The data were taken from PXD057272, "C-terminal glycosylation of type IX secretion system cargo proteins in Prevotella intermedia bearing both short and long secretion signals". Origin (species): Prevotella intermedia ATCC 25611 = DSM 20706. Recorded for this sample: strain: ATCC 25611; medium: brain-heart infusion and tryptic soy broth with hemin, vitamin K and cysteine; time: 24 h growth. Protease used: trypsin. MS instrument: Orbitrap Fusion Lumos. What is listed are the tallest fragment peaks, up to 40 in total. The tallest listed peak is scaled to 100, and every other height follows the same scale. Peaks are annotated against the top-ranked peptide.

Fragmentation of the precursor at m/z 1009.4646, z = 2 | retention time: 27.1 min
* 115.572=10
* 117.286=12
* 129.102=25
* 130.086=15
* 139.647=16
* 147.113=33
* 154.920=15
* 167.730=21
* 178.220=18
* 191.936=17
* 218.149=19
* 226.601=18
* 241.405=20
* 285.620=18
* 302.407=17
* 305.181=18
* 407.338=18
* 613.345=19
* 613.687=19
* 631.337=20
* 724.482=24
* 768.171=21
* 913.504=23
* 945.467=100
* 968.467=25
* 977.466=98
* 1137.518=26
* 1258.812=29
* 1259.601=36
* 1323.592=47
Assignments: y1 +K at 147.113 | y2 +A at 218.149 | y3 +S at 305.181 | b9 at 1137.518 | b11 +AD at 1323.592 | y1-H2O at 129.102 | y1-NH3 at 130.086 | y7-CH4SO at 631.337 | parent-CH4SO++ at 977.466
Putative peptide: EIVREM[Oxidation]YAEADAATM[Oxidation]SAK (confidence 90%)
Molecular formula: C83H136N22O32S2
Share of listed intensity explained: 38%
Cleavages seen: 5 of 17
Precursor neutral mass: 2016.915 Da
Order taken from the database: E1-E9, A10-D11, A12-M15